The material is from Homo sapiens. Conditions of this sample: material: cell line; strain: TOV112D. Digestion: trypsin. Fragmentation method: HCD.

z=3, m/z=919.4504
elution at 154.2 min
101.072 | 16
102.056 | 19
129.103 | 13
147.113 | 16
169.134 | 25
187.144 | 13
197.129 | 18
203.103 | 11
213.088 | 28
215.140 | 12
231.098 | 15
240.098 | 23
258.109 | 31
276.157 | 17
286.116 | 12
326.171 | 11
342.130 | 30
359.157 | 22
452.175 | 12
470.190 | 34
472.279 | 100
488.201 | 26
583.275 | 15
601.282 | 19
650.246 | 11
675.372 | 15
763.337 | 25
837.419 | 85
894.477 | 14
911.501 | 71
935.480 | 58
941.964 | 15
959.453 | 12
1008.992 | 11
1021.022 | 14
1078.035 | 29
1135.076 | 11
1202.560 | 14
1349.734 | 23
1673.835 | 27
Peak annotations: y1 +K 147.113 | y2 +E 276.157 | y4 +PV 472.279 | y8 911.501 | y15 1673.835 | y15 2+ 837.419 | y17 2+ +PV 935.480 | y19 2+ +GN 1021.022 | y20 2+ +N 1078.035 | b2 +ET 231.098 | b4 +EQ 488.201 | b5 +I 601.282 | y1-H2O 129.103 | y8-NH3 894.477 | b2-H2O 213.088 | b3-H2O 342.130 | b4-H2O 470.190 | b5-H2O 583.275 | a1 102.056 | a2 203.103 | int PV-CO 169.134 | int PV 197.129 | int EQ-H2O 240.098 | int EQ 258.109 | int NGN 286.116 | int PVE 326.171 | int TEQ 359.157 | imm Q 101.072
Shortlist: {"ETEQINGNPVPDENGHIPGWVPVEK isolated at M+1": "leaning", "ETEQIN(deam)GNPVPDENGHIPGWVPVEK": "doubtful"}
From protein: RNA ligase 1 (RLIG1, Q8N999) | Protein positions: 123-147 | Observed mass: 2755.329 Da (M+1 peak)